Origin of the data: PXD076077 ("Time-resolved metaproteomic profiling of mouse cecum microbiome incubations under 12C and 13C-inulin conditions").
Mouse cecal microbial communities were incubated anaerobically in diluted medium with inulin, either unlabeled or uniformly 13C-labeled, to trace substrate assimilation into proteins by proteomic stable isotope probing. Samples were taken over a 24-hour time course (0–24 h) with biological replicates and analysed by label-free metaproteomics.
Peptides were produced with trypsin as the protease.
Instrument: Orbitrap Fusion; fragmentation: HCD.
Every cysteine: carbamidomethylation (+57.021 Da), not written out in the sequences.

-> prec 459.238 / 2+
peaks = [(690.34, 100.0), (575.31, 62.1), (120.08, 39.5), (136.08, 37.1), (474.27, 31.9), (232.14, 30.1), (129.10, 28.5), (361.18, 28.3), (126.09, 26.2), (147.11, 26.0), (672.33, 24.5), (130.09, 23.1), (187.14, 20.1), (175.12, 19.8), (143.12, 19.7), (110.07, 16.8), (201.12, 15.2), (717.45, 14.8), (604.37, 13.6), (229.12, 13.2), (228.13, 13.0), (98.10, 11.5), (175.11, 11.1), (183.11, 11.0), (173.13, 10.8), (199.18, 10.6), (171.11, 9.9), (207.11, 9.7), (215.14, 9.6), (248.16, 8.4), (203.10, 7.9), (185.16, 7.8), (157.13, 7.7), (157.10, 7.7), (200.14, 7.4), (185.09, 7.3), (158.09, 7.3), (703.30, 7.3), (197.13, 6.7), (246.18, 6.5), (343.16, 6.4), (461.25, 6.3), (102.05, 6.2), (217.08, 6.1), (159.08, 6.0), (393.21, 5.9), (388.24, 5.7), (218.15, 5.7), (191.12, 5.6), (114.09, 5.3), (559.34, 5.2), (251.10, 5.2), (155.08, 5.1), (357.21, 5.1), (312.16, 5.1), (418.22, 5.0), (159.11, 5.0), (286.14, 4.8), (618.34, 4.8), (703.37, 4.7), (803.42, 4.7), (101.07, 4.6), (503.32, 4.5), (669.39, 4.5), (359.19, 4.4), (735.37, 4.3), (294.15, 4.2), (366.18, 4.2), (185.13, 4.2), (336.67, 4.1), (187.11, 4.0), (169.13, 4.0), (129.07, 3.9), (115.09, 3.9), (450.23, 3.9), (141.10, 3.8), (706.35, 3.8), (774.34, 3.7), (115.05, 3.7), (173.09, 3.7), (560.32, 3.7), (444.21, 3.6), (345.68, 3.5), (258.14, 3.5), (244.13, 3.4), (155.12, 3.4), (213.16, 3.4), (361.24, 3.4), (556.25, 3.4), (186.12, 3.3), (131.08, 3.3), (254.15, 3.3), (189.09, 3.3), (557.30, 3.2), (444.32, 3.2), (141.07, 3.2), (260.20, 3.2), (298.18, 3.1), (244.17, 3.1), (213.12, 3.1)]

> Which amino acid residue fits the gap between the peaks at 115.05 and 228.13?
Spacing 113.08 -> leucine or isoleucine (L/I), residue mass 113.08.

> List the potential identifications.
GGLDTLEGR, confident

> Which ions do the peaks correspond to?
y1+	175.12
y2+	232.14
y3+	361.18
y4+	474.27
y5+	575.31
y6+	690.34
y6++	345.68
y7+	803.42
b2+	115.05
b3+	228.13
b4+	343.16
b5+	444.21
y1-NH3+	158.09
y6-H2O+	672.33
y6-H2O++	336.67
y7-H2O++	393.21
a3+	200.14
parent-H2O++	450.23
int GLD	286.14
imm(E)	102.05

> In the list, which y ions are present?
y1, y2, y3, y4, y5, y6 and y7.

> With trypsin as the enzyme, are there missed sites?
Missed cleavages: none.